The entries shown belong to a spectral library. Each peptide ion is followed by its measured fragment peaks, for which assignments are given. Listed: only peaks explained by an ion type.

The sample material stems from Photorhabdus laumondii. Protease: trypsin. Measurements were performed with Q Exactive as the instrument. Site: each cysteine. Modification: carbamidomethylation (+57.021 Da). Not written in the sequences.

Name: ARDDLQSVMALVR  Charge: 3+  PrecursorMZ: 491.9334
	104.053 ... 13 "imm. M"
	159.113 ... 10 "int. SV-CO"
	175.090 ... 3 "int. MA-CO"
	175.119 ... 16 "y1"
	185.129 ... 2 "int. AL"
	185.165 ... 2 "int. LV-CO"
	187.108 ... 4 "int. SV"
	203.085 ... 5 "int. MA"
	211.119 ... 2 "b2-NH3"
	213.160 ... 2 "int. LV"
	229.604 ... 2 "b4 2+"
	257.161 ... 7 "y2-NH3"
	274.187 ... 7 "y2"
	286.145 ... 2 "b5 2+"
	295.180 ... 5 "y5 2+"
	316.170 ... 4 "int. MAL"
	350.175 ... 5 "b6 2+"
	370.244 ... 3 "y3-NH3"
	384.686 ... 14 "b7-H2O 2+"
	387.272 ... 17 "y3"
	393.691 ... 5 "b7 2+"
	434.221 ... 2 "b8-H2O 2+"
	441.285 ... 2 "y4-NH3"
	443.255 ... 2 "y8-H2O 2+"
	458.202 ... 34 "b4"
	458.308 ... 51 "y4"
	571.284 ... 34 "b5"
	589.350 ... 100 "y5"
	671.346 ... 3 "a6"
	688.418 ... 16 "y6"
	699.342 ... 19 "b6"
	758.380 ... 6 "a7"
	768.364 ... 34 "b7-H2O"
	775.450 ... 37 "y7"
	786.374 ... 26 "b7"
	857.449 ... 7 "a8"
	867.432 ... 2 "b8-H2O"
	868.422 ... 3 "b8-NH3"
	885.441 ... 10 "b8"
Confidence: almost certain

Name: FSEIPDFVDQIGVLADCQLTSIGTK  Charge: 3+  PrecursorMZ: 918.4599
	213.087 ... 12 "int. PD"
	215.139 ... 14 "int. LT"
	217.098 ... 24 "b2-H2O"
	235.108 ... 20 "b2"
	244.092 ... 14 "int. DQ"
	248.161 ... 12 "y2"
	305.182 ... 65 "y3"
	330.165 ... 12 "int. SEI"
	346.140 ... 77 "b3-H2O"
	360.153 ... 20 "int. PDF"
	364.151 ... 86 "b3"
	418.266 ... 22 "y4"
	449.240 ... 29 "a4"
	459.223 ... 25 "b4-H2O"
	477.236 ... 39 "b4"
	505.299 ... 41 "y5"
	574.250 ... 33 "int. PDFVD"
	606.348 ... 52 "y6"
	702.310 ... 39 "int. PDFVDQ"
	719.433 ... 32 "y7"
	836.384 ... 13 "b7"
	847.490 ... 21 "y8"
	935.450 ... 15 "b8"
	1007.519 ... 39 "y9"
	1122.548 ... 80 "y10"
	1178.541 ... 24 "b10"
	1193.585 ... 100 "y11"
	1306.670 ... 58 "y12"
	1348.650 ... 27 "b12"
	1447.708 ... 15 "b13"
	1462.761 ... 45 "y14"
Confidence: almost certain

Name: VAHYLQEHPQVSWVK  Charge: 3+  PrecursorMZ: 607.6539
	129.103 ... 51 "y1-H2O"
	130.087 ... 65 "y1-NH3"
	136.076 ... 19 "imm. Y"
	143.118 ... 33 "a2"
	147.113 ... 80 "y1"
	159.092 ... 48 "imm. W"
	171.113 ... 20 "b2"
	209.104 ... 33 "int. AH"
	226.119 ... 22 "int. PQ"
	246.181 ... 27 "y2"
	273.135 ... 18 "int. HY-CO"
	290.162 ... 12 "b3-H2O"
	301.130 ... 26 "int. HY"
	308.172 ... 71 "b3"
	325.187 ... 13 "int. PQV"
	372.167 ... 9 "int. AHY"
	412.219 ... 10 "int. PQVS"
	422.241 ... 60 "y7 2+"
	471.236 ... 19 "b4"
	489.744 ... 13 "b8 2+"
	508.256 ... 11 "int. LQEH"
	519.294 ... 16 "y4"
	550.952 ... 100 "y13 3+"
	574.631 ... 26 "y14 3+"
	584.321 ... 14 "b5"
	598.295 ... 10 "int. PQVSW"
	602.298 ... 21 "b10 2+"
	618.363 ... 20 "y5"
	651.834 ... 19 "b11 2+"
	675.863 ... 34 "y11 2+"
	686.345 ... 31 "b12-H2O 2+"
	695.349 ... 25 "b12 2+"
	712.378 ... 10 "b6"
	746.424 ... 12 "y6"
	757.396 ... 75 "y12 2+"
	825.927 ... 16 "y13 2+"
	841.422 ... 25 "b7"
	843.474 ... 87 "y7"
	950.486 ... 9 "a8"
	978.476 ... 14 "b8"
	980.529 ... 10 "y8"
	1109.572 ... 9 "y9"
Confidence: almost certain

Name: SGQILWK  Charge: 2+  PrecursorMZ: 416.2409
	60.045 ... 41 "a1"
	84.045 ... 10 "imm. Q-NH3"
	84.082 ... 11 "imm. K-NH3"
	86.097 ... 100 "imm. L/I"
	101.072 ... 39 "imm. Q"
	117.066 ... 23 "a2"
	129.103 ... 19 "y1-H2O"
	130.087 ... 18 "y1-NH3"
	145.061 ... 32 "b2"
	147.113 ... 44 "y1"
	159.092 ... 12 "imm. W"
	186.088 ... 7 "int. GQ"
	242.150 ... 6 "int. QI"
	273.120 ... 19 "b3"
	299.172 ... 7 "int. GQI"
	316.165 ... 4 "y2-NH3"
	333.193 ... 36 "y2"
	386.204 ... 4 "b4"
	446.278 ... 16 "y3"
	559.366 ... 16 "y4"
	670.393 ... 7 "y5-NH3"
	687.419 ... 4 "y5"
	744.439 ... 7 "y6"
Confidence: almost certain

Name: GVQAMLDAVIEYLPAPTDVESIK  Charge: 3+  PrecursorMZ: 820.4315
	169.097 ... 8 "int. PA"
	200.103 ... 2 "int. QA"
	243.134 ... 6 "int. IE"
	285.156 ... 13 "b3"
	300.154 ... 2 "int. LDA"
	314.137 ... 2 "int. PTD"
	347.229 ... 2 "y3"
	356.193 ... 10 "b4"
	399.225 ... 3 "int. LDAV"
	406.198 ... 4 "int. IEY"
	444.738 ... 17 "y8 2+"
	476.274 ... 3 "y4"
	482.225 ... 3 "int. PAPTD"
	487.234 ... 6 "b5"
	528.783 ... 12 "y10 2+"
	542.241 ... 4 "int. PTDVE"
	575.342 ... 5 "y5"
	600.319 ... 4 "b6"
	690.367 ... 4 "y6"
	715.346 ... 2 "b7"
	786.382 ... 8 "b8"
	791.417 ... 3 "y7"
	867.440 ... 3 "b9-H2O"
	868.432 ... 2 "b9-NH3"
	870.450 ... 2 "y8-H2O"
	885.451 ... 16 "b9"
	888.468 ... 34 "y8"
	959.506 ... 8 "y9"
	998.536 ... 5 "b10"
	1038.546 ... 3 "y10-H2O"
	1056.558 ... 100 "y10"
	1127.578 ... 9 "b11"
	1169.642 ... 6 "y11"
	1290.636 ... 2 "b12"
	1291.650 ... 2 "b12 isotope"
	1332.709 ... 3 "y12"
	1461.737 ... 2 "y13"
Confidence: almost certain

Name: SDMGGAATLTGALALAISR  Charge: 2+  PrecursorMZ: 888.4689
	175.119 ... 16 "y1"
	186.088 ... 5 "int. GGA"
	187.145 ... 6 "int. TL-CO"
	200.103 ... 10 "int. GAA"
	201.124 ... 10 "int. IS"
	203.067 ... 7 "b2"
	215.139 ... 8 "int. TL"
	246.091 ... 7 "int. MGG"
	257.124 ... 10 "int. GGAA"
	262.152 ... 13 "y2"
	317.133 ... 7 "int. MGGA"
	375.236 ... 12 "y3"
	430.137 ... 8 "b5-H2O"
	446.273 ... 23 "y4"
	448.151 ... 6 "b5"
	501.176 ... 13 "b6-H2O"
	519.188 ... 18 "b6"
	559.357 ... 15 "y5"
	572.211 ... 11 "b7-H2O"
	590.224 ... 12 "b7"
	630.395 ... 21 "y6"
	673.264 ... 13 "b8-H2O"
	691.267 ... 6 "b8"
	743.480 ... 17 "y7"
	786.344 ... 8 "b9-H2O"
	814.516 ... 14 "y8"
	871.539 ... 64 "y9"
	972.586 ... 100 "y10"
	1085.671 ... 60 "y11"
	1186.719 ... 79 "y12"
	1239.755 ... 7 "y13-H2O"
	1257.755 ... 58 "y13"
	1328.795 ... 13 "y14"
	1385.814 ... 10 "y15"
	1442.838 ... 11 "y16"
Confidence: almost certain